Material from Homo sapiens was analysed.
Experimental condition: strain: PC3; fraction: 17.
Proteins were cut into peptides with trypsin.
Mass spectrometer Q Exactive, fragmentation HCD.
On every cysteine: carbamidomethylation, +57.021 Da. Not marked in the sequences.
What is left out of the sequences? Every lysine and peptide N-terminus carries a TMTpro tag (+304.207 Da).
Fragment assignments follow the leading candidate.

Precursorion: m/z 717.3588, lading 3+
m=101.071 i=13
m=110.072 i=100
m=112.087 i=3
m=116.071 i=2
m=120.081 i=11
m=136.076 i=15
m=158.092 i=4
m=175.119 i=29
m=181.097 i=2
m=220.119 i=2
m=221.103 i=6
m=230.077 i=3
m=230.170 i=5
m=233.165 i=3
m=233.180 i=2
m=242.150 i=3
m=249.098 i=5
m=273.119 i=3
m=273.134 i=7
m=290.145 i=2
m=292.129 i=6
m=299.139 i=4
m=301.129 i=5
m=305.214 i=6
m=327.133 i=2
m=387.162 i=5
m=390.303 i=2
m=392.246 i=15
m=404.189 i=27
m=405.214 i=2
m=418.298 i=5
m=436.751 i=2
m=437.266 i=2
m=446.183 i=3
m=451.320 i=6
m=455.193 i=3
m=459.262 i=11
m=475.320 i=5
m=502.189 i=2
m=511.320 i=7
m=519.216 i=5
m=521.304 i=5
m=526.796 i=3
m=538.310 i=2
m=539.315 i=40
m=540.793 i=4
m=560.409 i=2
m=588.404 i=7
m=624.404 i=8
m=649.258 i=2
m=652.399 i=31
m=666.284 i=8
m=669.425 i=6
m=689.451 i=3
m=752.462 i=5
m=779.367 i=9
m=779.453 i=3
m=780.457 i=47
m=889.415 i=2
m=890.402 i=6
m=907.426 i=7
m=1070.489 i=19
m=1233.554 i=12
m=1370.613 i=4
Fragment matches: y1+ at 175.119; y2+ at 290.145; y3+ at 404.189; y4+ at 519.216; y5+ at 666.284; y6+ at 779.367; y7+ at 907.426; y8+ at 1070.489; y9+ at 1233.554; y10+ at 1370.613; b1+ at 392.246; b2+ at 539.315; b3+ at 652.399; b4+ at 780.457; b5++ at 459.262; b6++ at 540.793; y1-NH3+ at 158.092; y2-NH3+ at 273.119; y3-NH3+ at 387.162; y4-NH3+ at 502.189; y5-NH3+ at 649.258; y7-H2O+ at 889.415; y7-NH3+ at 890.402; b2-H2O+ at 521.304; a2+ at 511.320; a3+ at 624.404; a4+ at 752.462; int. DN at 230.077; int. IQ at 242.150; int. HY-CO at 273.134; int. YQ at 292.129; int. YY-CO at 299.139; int. HY at 301.129; int. YY at 327.133; int. YQL at 405.214; int. YYQ at 455.193; immonium Q at 101.071; immonium H at 110.072; immonium R-NH3 at 112.087; immonium F at 120.081; immonium Y at 136.076; intact tag at 305.214
Proposed peptide: SFIQHYYQLFDNDR
Certainty: 99%
Alternative assignments: none close
Formula: C93[13C]7H141N23[15N]2O28
Monoisotopic mass: 2149.0553 Da
Mass error: -0.4 ppm
Share of listed intensity explained: 87%
Backbone bonds with an ion: 13 of 13
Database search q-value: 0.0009
Protein: Nuclear transport factor 2 (NUTF2, P61970)
Protein positions: 13-26
Termini: one end was not made by the enzyme
Stretches of unproven order: none